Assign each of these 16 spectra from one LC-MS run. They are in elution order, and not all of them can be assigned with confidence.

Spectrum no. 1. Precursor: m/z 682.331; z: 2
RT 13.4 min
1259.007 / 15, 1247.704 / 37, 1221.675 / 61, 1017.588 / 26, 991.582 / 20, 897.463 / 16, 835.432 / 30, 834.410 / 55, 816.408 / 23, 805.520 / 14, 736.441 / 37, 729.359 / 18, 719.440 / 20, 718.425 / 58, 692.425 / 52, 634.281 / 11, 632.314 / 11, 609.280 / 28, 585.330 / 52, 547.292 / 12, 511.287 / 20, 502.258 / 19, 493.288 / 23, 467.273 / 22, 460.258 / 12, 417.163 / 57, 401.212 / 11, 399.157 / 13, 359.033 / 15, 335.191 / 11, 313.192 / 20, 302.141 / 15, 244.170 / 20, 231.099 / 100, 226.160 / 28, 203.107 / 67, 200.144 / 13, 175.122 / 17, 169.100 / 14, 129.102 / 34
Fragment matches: 129.10 (y1-18), 203.11 (a2), 231.10 (b2), 244.17 (y2), 302.14 (b3), 313.19 (y3-98), 399.16 (b4-18), 417.16 (b4), 511.29 (y5-98), 609.28 (b11^2), 736.44 (y7-98), 816.41 (y7-18), 834.41 (y7), 835.43 (b8-17)
Proposed peptide: TEADLPKPTS[Phospho]PK - 95%
Elemental formula: C56H95N14O23P
Backbone bonds with an ion: 6 of 11
Order not fixed by the main ion series: T1-E2, P6-S10

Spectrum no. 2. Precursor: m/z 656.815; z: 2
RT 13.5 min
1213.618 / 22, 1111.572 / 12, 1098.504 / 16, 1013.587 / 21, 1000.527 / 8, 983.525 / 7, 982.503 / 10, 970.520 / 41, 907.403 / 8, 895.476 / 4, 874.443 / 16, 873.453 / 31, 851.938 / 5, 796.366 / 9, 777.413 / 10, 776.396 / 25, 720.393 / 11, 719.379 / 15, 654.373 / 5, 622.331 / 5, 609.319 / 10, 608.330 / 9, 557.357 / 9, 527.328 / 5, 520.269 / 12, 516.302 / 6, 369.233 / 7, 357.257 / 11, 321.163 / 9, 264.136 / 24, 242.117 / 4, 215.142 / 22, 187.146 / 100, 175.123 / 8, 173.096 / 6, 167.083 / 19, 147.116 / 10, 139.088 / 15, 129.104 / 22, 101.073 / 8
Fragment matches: 129.10 (y1-18), 187.15 (a2), 215.14 (b2), 357.26 (y3), 527.33 (y5-98), 796.37 (y7), 907.40 (y8-17), 1098.50 (y10)
Proposed peptide: TLSSQGNTS[Phospho]PLK - 75% or TLSSQGNT[Phospho]SPLK - 15%
Too few site-determining ions to place the modification firmly.
Species: Mus musculus

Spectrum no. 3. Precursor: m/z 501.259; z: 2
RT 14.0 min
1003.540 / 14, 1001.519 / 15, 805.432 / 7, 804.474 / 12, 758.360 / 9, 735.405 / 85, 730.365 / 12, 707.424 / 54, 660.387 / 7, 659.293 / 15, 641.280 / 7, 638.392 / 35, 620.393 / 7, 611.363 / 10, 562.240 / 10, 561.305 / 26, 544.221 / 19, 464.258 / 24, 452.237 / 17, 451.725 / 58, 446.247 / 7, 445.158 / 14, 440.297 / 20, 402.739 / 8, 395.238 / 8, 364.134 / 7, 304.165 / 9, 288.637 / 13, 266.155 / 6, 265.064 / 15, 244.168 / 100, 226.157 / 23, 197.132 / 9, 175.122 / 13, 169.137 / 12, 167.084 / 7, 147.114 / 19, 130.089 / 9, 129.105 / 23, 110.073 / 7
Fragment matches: 129.11 (y1-18), 130.09 (y1-17), 147.11 (y1), 169.14 (a2), 197.13 (b2), 226.16 (y2-18), 244.17 (y2), 266.16 (b3-98), 364.13 (b3), 402.74 (y8-98^2), 440.30 (y4), 451.73 (y8^2), 464.26 (b5-98), 544.22 (b5-18), 561.31 (b6-98), 562.24 (b5), 620.39 (y6-18), 638.39 (y6), 641.28 (b6-18), 659.29 (b6), 660.39 (b7-98), 707.42 (y7-98), 758.36 (b7), 804.47 (y8-98), 1001.52 (p)
Proposed peptide: VPS[Phospho]PTPVPK - 99%
Elemental formula: C43H73N10O15P
Backbone bonds with an ion: 7 of 8
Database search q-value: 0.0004
Species: Mus musculus
Order not fixed by the main ion series: P4-T5

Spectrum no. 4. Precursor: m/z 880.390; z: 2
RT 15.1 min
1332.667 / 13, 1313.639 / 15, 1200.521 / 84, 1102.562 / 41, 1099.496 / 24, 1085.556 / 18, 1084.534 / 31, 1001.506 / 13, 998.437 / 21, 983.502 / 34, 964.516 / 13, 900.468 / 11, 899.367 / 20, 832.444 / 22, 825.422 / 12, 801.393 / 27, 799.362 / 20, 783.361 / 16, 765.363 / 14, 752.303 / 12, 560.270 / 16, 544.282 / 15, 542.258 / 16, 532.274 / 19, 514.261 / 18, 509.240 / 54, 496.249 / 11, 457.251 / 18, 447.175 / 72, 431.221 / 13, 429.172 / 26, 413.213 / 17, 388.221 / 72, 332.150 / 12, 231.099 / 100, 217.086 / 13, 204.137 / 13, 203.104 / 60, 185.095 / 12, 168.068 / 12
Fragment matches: 185.10 (int(PS)), 203.10 (a2), 204.14 (y2), 217.09 (int(TD)), 231.10 (b2), 332.15 (b3), 388.22 (y4), 429.17 (b4-18), 447.18 (b4), 457.25 (y5-98), 542.26 (b5-18), 544.28 (y6-98), 560.27 (b5), 752.30 (y7-18), 801.39 (y8-98), 899.37 (y8), 900.47 (y9-98), 998.44 (y9), 1001.51 (y10-98), 1099.50 (y10), 1102.56 (y11-98), 1200.52 (y11)
Proposed peptide: TETDITTVEQSS[Phospho]PSGK - 95%
Elemental formula: C68H115N18O34P
Backbone bonds with an ion: 9 of 15
Species: Mus musculus
Order not fixed by the main ion series: T1-E2, E9-S12, P13-S14, G15-K16

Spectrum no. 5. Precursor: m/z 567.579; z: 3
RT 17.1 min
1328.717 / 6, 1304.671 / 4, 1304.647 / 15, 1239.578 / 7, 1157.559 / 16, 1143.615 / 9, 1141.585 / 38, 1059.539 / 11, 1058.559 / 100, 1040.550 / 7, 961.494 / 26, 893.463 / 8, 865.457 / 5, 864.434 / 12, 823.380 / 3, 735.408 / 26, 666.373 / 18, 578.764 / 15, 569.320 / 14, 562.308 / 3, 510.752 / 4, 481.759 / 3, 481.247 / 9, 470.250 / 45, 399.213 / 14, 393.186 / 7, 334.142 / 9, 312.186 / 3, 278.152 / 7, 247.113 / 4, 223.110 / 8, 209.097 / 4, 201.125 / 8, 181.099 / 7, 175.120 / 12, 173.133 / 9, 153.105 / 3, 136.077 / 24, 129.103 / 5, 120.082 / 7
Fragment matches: 136.08 (immonium Y), 175.12 (y1), 201.13 (b2), 399.21 (y3), 470.25 (y4), 481.25 (y9-98^2), 569.32 (y5), 578.76 (y10^2), 666.37 (y6), 864.43 (y8-98), 961.49 (y9-98)
Proposed peptide: ISYT[Phospho]PPES[Phospho]PVASHR - 70% or ISY[Phospho]TPPES[Phospho]PVASHR - 20% or IS[Phospho]YTPPES[Phospho]PVASHR - 10%
Too few site-determining ions to place the modification firmly.
Species: Mus musculus

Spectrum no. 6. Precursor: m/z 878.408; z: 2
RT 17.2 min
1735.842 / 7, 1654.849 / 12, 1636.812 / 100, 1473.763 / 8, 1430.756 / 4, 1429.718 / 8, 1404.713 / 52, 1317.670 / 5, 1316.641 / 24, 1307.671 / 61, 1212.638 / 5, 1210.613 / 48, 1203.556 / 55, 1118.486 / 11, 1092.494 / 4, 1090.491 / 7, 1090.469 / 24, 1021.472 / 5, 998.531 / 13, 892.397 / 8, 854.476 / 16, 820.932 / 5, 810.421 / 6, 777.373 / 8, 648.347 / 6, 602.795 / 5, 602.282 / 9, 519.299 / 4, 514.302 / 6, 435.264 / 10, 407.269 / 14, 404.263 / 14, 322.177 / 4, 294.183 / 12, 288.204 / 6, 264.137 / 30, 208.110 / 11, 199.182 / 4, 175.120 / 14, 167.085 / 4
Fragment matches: 167.09 (b2-98), 175.12 (y1), 288.20 (y2), 514.30 (y4), 854.48 (y8), 998.53 (y10), 1210.61 (y12), 1307.67 (y13), 1404.71 (y14)
Proposed peptide: S[Phospho]PSPPPDGSPAATPEIR - 90% or SPS[Phospho]PPPDGSPAATPEIR - 10%
Too few site-determining ions to place the modification firmly.
Elemental formula: C72H115N20O29P
Backbone bonds with an ion: 8 of 16
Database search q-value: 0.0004
Species: Mus musculus
Order not fixed by the main ion series: S1-S3, P6-D7, G8-S9, P10-T13, P14-E15

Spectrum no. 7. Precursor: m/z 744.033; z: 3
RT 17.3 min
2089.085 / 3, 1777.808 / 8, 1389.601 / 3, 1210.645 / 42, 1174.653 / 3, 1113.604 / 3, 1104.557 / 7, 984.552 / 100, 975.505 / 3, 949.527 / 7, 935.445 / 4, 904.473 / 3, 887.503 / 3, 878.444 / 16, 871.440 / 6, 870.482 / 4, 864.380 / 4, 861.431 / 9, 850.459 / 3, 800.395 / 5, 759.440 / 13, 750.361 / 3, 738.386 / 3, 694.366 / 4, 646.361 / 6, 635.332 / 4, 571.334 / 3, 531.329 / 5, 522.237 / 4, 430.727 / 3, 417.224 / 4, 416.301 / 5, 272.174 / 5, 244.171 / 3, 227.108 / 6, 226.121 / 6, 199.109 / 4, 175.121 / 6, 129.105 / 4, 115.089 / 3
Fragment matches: 175.12 (y1), 226.12 (int(PQ)), 416.30 (y3), 531.33 (y4), 646.36 (y5), 738.39 (b7-98), 759.44 (y6), 870.48 (y7-17), 887.50 (y7), 984.55 (y8), 1113.60 (y9), 1210.65 (y10)
Proposed peptide: TS[Phospho]PLKDNPSPEPQLDDIKR - 65% or TSPLKDNPS[Phospho]PEPQLDDIKR - 25% or T[Phospho]SPLKDNPSPEPQLDDIKR - 5%
Too few site-determining ions to place the modification firmly.
Species: Mus musculus

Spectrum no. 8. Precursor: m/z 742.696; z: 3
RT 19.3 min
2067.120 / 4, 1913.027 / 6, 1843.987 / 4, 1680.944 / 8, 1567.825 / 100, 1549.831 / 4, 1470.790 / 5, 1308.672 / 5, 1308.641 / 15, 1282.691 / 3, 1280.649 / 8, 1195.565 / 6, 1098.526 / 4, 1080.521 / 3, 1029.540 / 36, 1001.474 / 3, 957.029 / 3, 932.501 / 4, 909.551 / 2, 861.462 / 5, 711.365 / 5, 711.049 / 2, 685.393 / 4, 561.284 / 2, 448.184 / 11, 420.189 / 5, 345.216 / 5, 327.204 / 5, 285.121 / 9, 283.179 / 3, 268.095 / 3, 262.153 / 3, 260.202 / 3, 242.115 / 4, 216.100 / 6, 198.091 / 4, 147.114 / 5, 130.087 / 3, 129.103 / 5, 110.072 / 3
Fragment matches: 129.10 (y1-18), 130.09 (y1-17), 147.11 (y1), 198.09 (b2-18), 216.10 (b2), 260.20 (y2), 285.12 (b3-98), 448.18 (b4-98), 909.55 (y9), 1282.69 (y12), 1470.79 (y14), 1549.83 (y15-18), 1567.83 (y15), 1680.94 (y16), 1843.99 (y17), 1913.03 (y18-98)
Proposed peptide: SQS[Phospho]YIPTSGC[Carbamidomethyl]RPSTGPPLIK - 80% or S[Phospho]QSYIPTSGC[Carbamidomethyl]RPSTGPPLIK - 10%
Too few site-determining ions to place the modification firmly.
Species: Mus musculus

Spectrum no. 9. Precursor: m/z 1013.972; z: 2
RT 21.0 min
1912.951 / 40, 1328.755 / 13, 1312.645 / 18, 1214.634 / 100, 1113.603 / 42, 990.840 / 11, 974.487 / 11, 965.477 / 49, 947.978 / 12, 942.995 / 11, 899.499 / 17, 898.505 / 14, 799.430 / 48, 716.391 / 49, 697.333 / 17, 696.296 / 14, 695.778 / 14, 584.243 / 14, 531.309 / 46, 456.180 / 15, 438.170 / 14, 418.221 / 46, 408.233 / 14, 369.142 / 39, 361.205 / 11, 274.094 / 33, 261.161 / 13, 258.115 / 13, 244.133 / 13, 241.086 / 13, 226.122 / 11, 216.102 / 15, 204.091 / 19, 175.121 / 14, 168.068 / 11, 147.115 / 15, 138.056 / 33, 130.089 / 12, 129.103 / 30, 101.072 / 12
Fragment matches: 101.07 (immonium Q), 175.12 (y1), 216.10 (int(QS)), 241.09 (b2-18), 361.21 (y2), 369.14 (b3-18), 418.22 (y3), 456.18 (b4-18), 531.31 (y4), 584.24 (b5-18), 716.39 (y6), 799.43 (y7-98), 898.51 (y8-98), 1214.63 (y11-98)
Proposed peptide: EEQSQITSQVT[Phospho]GQIGWR - 99%
Elemental formula: C82H132N25O33P
Backbone bonds with an ion: 5 of 16
Species: Mus musculus
Order not fixed by the main ion series: E1-T11, G12-Q13

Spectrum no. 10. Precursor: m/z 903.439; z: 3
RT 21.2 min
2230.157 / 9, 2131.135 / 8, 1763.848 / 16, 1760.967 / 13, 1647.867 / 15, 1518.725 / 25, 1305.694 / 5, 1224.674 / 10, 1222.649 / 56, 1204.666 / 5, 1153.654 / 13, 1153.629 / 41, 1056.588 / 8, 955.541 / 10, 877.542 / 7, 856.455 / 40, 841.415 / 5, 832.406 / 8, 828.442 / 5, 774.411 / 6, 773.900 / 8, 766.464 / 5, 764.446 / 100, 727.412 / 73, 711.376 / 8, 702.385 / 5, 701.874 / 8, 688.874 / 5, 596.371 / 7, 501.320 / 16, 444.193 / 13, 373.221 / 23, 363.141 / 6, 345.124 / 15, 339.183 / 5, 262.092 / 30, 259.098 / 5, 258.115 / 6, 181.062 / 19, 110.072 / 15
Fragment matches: 262.09 (b2), 345.12 (b3-18), 373.22 (y3), 444.19 (b4-18), 501.32 (y4), 727.41 (y6), 856.46 (y7), 1153.63 (y10), 1222.65 (y11-98), 1518.73 (y13), 1763.85 (y16)
Proposed peptide: NM[Oxidation]TVEQLLTGSPTS[Phospho]PTVEPEKPTR - 85%
Elemental formula: C111H187N30O44PS
Backbone bonds with an ion: 8 of 23
Species: Mus musculus
Order not fixed by the main ion series: N1-M2, T3-L8, T9-S11, P12-S14, P15-V17, P19-E20, P22-R24

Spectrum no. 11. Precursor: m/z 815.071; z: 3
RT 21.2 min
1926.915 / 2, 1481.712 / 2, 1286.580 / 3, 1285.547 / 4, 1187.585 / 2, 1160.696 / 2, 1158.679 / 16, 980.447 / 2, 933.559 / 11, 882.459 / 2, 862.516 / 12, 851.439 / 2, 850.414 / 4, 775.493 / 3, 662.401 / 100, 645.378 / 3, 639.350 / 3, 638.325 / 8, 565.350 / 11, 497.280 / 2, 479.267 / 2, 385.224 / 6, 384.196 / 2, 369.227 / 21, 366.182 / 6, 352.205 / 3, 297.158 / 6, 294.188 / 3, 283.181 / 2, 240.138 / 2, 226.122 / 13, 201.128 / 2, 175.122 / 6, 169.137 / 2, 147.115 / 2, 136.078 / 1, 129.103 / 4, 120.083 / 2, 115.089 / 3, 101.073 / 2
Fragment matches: 101.07 (immonium Q), 120.08 (immonium F), 175.12 (y1), 201.13 (a2), 226.12 (int(PQ)), 283.18 (y5^2), 297.16 (int(APQ)), 352.21 (y3-17), 369.23 (y3), 384.20 (int(PQAS)), 385.22 (b3), 497.28 (int(PQASL)), 565.35 (y5), 638.33 (b6-98), 645.38 (y6-17), 662.40 (y6), 775.49 (y7), 862.52 (y8), 882.46 (b8-98), 933.56 (y9), 980.45 (b8), 1158.68 (y11), 1187.59 (b11-98), 1285.55 (b11)
Proposed peptide: VERPSS[Phospho]PFSM[Oxidation]APQASLPPVPPR - 75% or VERPS[Phospho]SPFSM[Oxidation]APQASLPPVPPR - 25%
Too few site-determining ions to place the modification firmly.
Species: Mus musculus

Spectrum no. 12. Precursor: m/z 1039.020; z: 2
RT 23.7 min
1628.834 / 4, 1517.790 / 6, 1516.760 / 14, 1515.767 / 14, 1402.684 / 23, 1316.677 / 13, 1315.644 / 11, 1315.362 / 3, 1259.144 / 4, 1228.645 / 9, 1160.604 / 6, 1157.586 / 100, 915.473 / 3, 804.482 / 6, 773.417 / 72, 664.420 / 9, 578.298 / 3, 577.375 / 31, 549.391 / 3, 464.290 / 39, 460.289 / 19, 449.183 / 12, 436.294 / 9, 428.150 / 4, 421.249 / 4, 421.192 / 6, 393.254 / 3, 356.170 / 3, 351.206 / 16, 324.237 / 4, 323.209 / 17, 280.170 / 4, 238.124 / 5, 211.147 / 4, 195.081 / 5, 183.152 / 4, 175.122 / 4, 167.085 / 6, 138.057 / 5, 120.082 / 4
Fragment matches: 351.21 (b4-98), 449.18 (b4), 460.29 (y4), 464.29 (b5-98), 577.38 (b6-98), 773.42 (y7), 1157.59 (y11), 1315.64 (y13), 1402.68 (y14), 1515.77 (y15), 1516.76 (y15+i), 1628.83 (y16)
Proposed peptide: AS[Phospho]PLLLSSAPATDPTDAITR - 90%
Elemental formula: C86H146N23O34P
Backbone bonds with an ion: 7 of 19
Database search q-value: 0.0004
Species: Mus musculus
Order not fixed by the main ion series: A1-L4, S8-A9, P10-D13, P14-D16, A17-R20

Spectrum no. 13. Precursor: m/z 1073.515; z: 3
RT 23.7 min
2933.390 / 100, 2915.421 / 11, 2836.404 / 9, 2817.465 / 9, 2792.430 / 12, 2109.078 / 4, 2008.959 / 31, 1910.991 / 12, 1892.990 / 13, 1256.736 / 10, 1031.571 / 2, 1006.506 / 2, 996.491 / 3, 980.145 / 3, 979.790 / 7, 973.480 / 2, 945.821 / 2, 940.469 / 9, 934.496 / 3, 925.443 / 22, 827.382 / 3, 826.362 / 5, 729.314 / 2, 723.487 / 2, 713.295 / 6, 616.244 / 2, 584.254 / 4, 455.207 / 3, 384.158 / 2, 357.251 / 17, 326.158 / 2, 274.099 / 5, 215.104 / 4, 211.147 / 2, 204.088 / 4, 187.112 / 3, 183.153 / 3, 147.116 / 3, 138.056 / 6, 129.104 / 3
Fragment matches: 129.10 (y1-18), 147.12 (y1), 187.11 (a2), 211.15 (int(LP)), 215.10 (b2), 357.25 (y3), 729.31 (int(PMEEEI)), 1031.57 (y9), 1910.99 (y18-98), 2008.96 (y18), 2933.39 (y26)
Proposed peptide: DVAPPMEEEIVPGNDTTS[Phospho]PKETETTLPIK - 45% or DVAPPMEEEIVPGNDT[Phospho]TSPKETETTLPIK - 5% or DVAPPMEEEIVPGNDTT[Phospho]SPKETETTLPIK - 5%
Too few site-determining ions to place the modification firmly.

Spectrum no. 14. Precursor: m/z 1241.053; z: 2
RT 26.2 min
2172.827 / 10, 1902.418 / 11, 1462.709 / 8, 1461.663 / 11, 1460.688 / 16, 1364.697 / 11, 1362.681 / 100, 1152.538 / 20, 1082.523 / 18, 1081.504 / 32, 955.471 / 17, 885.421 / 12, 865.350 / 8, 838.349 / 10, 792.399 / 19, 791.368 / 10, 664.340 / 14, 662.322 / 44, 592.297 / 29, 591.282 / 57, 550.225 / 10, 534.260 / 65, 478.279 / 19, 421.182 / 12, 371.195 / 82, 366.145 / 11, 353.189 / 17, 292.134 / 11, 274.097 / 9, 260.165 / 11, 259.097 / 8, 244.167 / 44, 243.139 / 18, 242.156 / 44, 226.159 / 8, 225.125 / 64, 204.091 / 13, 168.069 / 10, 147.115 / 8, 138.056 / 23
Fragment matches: 147.12 (y1), 225.13 (b2-18), 226.16 (y2-18), 243.14 (b2), 244.17 (y2), 259.10 (int(EE)), 292.13 (int(QY)), 353.19 (b3-18), 371.20 (b3), 478.28 (y4), 534.26 (b4), 591.28 (b5), 662.32 (b6), 664.34 (y6), 791.37 (b7), 792.40 (y8), 955.47 (y9), 1081.50 (y11-98), 1152.54 (y12-98), 1362.68 (y14-98), 1460.69 (y14)
Proposed peptide: [Acetyl]-SLQYGAEETPLAGS[Phospho]YGAADSFPK - 99%
Elemental formula: C107H158N25O41P
Backbone bonds with an ion: 13 of 22
Species: Mus musculus
Order not fixed by the main ion series: S1-L2, E8-T9, P10-S14, G16-A17, A18-D19, S20-F21

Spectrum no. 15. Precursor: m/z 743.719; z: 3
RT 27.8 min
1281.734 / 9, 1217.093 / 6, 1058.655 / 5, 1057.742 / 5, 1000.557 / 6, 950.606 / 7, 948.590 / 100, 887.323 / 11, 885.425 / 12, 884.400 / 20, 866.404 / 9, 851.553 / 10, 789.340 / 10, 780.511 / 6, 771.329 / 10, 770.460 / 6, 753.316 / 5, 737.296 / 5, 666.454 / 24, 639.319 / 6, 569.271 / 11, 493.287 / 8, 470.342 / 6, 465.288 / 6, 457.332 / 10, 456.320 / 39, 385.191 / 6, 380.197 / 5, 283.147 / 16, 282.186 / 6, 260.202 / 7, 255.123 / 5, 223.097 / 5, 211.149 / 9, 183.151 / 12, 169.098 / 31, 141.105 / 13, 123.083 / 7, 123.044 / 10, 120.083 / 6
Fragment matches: 260.20 (y2), 380.20 (int(PANP)), 456.32 (y4), 666.45 (y6), 780.51 (y7), 789.34 (b8-98), 948.59 (y9)
Proposed peptide: TSSTDLS[Phospho]DIPALPANPIPVIK - 25% or TS[Phospho]STDLSDIPALPANPIPVIK - 20% or TSS[Phospho]TDLSDIPALPANPIPVIK - 20% or T[Phospho]SSTDLSDIPALPANPIPVIK - 15%
Too few site-determining ions to place the modification firmly.

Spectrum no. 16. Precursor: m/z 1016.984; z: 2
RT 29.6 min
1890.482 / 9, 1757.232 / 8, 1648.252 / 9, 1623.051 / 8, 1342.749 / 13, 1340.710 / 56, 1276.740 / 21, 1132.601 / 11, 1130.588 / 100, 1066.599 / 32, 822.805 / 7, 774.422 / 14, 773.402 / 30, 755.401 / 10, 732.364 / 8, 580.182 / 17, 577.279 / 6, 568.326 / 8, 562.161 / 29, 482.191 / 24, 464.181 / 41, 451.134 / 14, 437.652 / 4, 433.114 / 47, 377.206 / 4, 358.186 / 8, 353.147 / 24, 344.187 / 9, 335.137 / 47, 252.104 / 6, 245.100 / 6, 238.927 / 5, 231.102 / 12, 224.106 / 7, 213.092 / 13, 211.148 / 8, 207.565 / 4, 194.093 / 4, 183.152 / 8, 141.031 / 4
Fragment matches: 353.15 (b4-98), 377.21 (y3), 433.11 (b4-18), 482.19 (b5-98), 562.16 (b5-18), 755.40 (y7-18), 773.40 (y7), 1130.59 (y10), 1340.71 (y12)
Proposed peptide: [Gln->pyro-Glu]-QS[Phospho]ATEIPLPM[Oxidation]LPLADTEK - 80% or [Gln->pyro-Glu]-QSAT[Phospho]EIPLPM[Oxidation]LPLADTEK - 10%
Too few site-determining ions to place the modification firmly.
Species: Mus musculus

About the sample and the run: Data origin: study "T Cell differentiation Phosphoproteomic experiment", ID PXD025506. Taxonomy: Mus musculus. Conditions of this sample: strain: D10.G4.1 T cell line; material: CD4+ T cells; time: 10 min; medium: RPMI 1640 with 10% fetal bovine serum and IL-2; extract: Fe-NTA phosphopeptide enrichment of tryptic digest. Protease used: trypsin. Instrument: Q Exactive HF.